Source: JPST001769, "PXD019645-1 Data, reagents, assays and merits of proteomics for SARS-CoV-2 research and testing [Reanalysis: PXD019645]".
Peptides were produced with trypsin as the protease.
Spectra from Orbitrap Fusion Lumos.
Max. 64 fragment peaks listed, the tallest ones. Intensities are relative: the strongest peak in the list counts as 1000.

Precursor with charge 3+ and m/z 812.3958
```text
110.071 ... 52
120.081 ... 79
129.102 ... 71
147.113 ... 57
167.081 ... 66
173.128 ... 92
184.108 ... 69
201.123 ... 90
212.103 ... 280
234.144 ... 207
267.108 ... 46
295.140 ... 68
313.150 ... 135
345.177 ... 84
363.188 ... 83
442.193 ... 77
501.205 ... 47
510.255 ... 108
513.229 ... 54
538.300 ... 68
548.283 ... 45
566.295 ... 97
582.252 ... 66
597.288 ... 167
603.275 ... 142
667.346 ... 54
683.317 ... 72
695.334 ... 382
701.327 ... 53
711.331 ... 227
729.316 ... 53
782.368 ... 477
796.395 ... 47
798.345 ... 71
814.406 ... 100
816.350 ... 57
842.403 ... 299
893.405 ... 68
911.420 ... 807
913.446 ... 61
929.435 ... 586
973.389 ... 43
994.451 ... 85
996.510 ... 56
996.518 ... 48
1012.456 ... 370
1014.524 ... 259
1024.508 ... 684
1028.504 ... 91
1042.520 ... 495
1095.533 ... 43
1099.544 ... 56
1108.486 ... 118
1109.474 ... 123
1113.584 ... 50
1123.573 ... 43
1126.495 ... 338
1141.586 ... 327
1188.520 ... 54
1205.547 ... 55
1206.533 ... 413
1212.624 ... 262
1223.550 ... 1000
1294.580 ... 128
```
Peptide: LDLSHEFSLVAPNTEANSFESK
Conf.: 0.99
Calculated mass: 2434.1652 Da
Share of listed intensity explained: 82%
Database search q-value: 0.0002
Precursor neutral mass: 2434.166 Da
Peak annotations:
y1: 147.113
y2: 234.144
y3: 363.188
y4: 510.255
y5: 597.288
y6: 711.331
y7: 782.368
y9: 1012.456
y10: 1126.495
y11: 1223.550
y12: 1294.580
b5: 566.295
b6: 695.334
b7: 842.403
b8: 929.435
b9: 1042.520
b10: 1141.586
b11: 1212.624
y1-H2O: 129.102
y3-H2O: 345.177
y8-H2O: 893.405
y9-H2O: 994.451
y10-H2O: 1108.486
y10-NH3: 1109.474
y11-H2O: 1205.547
y11-NH3: 1206.533
y11-H2O²⁺: 603.275
b5-H2O: 548.283
b9-H2O: 1024.508
b10-H2O: 1123.573
a2: 201.123
a5: 538.300
a7: 814.406
a9: 1014.524
internal-PN-CO: 184.108
internal-PN: 212.103
internal-HE: 267.108
internal-PNT-H2O: 295.140
internal-PNT: 313.150
internal-PNTE: 442.193
internal-SHEF: 501.205
internal-PNTEA: 513.229
immonium H: 110.071
immonium F: 120.081